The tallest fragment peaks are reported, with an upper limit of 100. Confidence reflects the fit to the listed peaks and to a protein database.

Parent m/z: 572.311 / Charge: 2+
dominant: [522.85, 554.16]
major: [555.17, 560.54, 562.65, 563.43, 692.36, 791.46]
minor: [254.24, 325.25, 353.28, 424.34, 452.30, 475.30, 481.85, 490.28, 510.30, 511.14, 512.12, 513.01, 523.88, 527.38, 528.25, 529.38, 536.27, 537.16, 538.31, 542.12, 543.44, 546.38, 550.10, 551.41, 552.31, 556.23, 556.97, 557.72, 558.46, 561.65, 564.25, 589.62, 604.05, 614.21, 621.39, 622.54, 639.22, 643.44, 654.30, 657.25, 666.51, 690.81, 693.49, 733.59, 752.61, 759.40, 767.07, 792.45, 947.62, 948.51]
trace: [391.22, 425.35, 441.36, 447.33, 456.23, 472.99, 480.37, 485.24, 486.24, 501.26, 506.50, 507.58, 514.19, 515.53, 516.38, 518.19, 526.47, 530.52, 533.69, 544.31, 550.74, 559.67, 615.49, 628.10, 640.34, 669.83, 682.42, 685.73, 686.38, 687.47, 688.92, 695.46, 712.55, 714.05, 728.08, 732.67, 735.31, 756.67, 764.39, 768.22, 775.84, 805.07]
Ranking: {"RPVAMVM[+15.9949]PAR": "very likely, 90%"}
Monoisotopic mass: 1142.6053 Da
Share of listed intensity explained: 16%
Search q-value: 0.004
Source protein: Plectin (PLEC, Q15149)
Location: 102-111
Measured neutral mass: 1142.607 Da
Explained peaks: 563.43 p-H2O++ | 791.46 y7 | 792.45 y7 isotope | 353.28 b3 | 527.38 a5 | 490.28 y4 | 325.25 a3 or y3-H2O | 254.24 b2 | 424.34 b4

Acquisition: Source species: Homo sapiens. Conditions of this sample: strain: HEK293; material: cells; genotype: overexpression of FZD6-GFP; treatment: WNT-3A conditioned medium; time: 30 min; medium: DMEM with L cell conditioned medium 1:4; extract: anti-GFP pull-down, TiO2 phosphopeptide enrichment. Enzyme used for proteolysis: trypsin. MS/MS on LTQ Orbitrap Velos, fragmentation by CID. Fragment masses are of low resolution, good to about 0.5 m/z.